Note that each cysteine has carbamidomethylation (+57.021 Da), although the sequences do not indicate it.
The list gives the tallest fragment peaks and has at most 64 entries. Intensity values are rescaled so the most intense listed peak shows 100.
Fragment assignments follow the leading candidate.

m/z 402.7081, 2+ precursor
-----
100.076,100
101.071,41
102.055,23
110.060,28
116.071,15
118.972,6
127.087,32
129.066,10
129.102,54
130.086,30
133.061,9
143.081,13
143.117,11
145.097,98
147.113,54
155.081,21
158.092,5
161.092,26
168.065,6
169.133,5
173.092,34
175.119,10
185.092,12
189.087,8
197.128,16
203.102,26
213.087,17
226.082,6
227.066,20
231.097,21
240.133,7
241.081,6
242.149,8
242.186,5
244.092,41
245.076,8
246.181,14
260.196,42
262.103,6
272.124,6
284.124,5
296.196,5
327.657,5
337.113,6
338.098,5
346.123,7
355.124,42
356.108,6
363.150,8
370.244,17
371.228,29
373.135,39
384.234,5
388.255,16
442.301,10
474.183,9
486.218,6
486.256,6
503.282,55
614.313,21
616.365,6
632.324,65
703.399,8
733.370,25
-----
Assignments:
a2+ 145.097
y5+ 632.324
y4+ 503.282
y1+ 147.113
y1-H2O+ 129.102
y2+ 260.196
internal-EDQ-H2O 355.124
immonium Q 101.071
internal-EDQ 373.135
b2+ 173.092
y1-NH3+ 130.086
y3-NH3+ 371.228
y6+ 733.370
immonium E 102.055
b2-H2O+ 155.081
y5-H2O+ 614.313
y3-H2O+ 370.244
y3+ 388.255
internal-TEDQ 474.183
internal-TED 346.123
y4-NH3+ 486.256
internal-EDQL 486.218
b3-H2O+ 284.124
y2-H2O+ 242.186
Peptide matches:
1) ATEDQLK (prob. 99%)
Modified residues: none; Precursor mass error: -1.1 ppm; Intensity explained: 57%; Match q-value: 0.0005; Protein match: Albumin (Alb, P02770); Organism: Rattus norvegicus; Order taken from the database: none

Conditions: Source species: Rattus norvegicus. Recorded for this sample: method: nanoLC-MS/MS, data-dependent acquisition, label-free. Peptides were produced with trypsin as the protease.